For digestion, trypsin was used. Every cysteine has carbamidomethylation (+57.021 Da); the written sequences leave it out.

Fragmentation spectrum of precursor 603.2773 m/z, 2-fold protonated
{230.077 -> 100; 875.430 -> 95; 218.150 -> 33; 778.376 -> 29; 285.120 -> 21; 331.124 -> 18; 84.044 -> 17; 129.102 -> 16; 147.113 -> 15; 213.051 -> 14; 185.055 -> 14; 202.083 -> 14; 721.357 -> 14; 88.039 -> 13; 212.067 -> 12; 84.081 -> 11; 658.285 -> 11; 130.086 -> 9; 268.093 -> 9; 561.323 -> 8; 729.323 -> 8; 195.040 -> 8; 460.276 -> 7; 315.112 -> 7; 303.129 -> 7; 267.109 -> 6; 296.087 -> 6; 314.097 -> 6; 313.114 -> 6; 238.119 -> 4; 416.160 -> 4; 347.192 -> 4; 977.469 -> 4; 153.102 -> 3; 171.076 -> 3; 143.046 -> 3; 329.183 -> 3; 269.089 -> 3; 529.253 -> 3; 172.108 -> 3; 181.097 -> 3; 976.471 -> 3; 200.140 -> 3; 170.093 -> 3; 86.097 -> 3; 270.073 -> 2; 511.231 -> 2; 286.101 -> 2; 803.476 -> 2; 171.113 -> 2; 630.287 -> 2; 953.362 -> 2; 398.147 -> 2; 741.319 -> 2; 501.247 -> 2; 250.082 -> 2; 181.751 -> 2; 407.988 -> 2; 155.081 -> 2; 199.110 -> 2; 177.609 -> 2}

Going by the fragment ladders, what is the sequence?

Precursor: m/z 603.2773; charge: 2+; neutral mass: 1204.540 Da.

Starting from water plus a proton (19.018), the y series reads from the C-terminus:
y1 147.113: +128.095 = K
y2 218.150: +71.037 = A
y3 347.192: +129.042 = E
y4 460.276: +113.084 = L/I
y5 561.323: +101.047 = T
y6 721.357: +160.034 = C(+57.02)
y7 778.376: +57.019 = G
y8 875.430: +97.054 = P
y9 976.471: +101.041 = T
Difference between MH+ and the last y ion: 229.08 = possibly D + N (order not shown)

The b-ion series, read from the N-terminus, with a start of 1.007 (one proton):
b2 230.077: +229.070 = possibly D + N (order not shown)
b3 331.124: +101.047 = T

Partial sequence: [229.070 Da]TPGCTLEAK. Leu and Ile weigh the same, so both are written L.

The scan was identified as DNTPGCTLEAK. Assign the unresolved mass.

The gap of 229.070 is DN, calculated 229.070.
Its calculated mass is 1204.539 Da, and the precursor gives 1204.540.

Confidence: 99%
Peak labels:
y1: 147.113
y2: 218.150
y3: 347.192
y4: 460.276
y5: 561.323
y6: 721.357
y7: 778.376
y8: 875.430
y9: 976.471
b2: 230.077
b3: 331.124
y1-18: 129.102
y1-17: 130.086
y2-18: 200.140
y3-18: 329.183
b2-18: 212.067
b2-17: 213.051
b3-18: 313.114
b3-17: 314.097
a1: 88.039
a2: 202.083
a3: 303.129
int PG: 155.081
int PGC: 315.112
int TPGC: 416.160
int PGCTLE: 658.285
imm. E-18: 84.044
imm. K-17: 84.081
imm. L/I: 86.097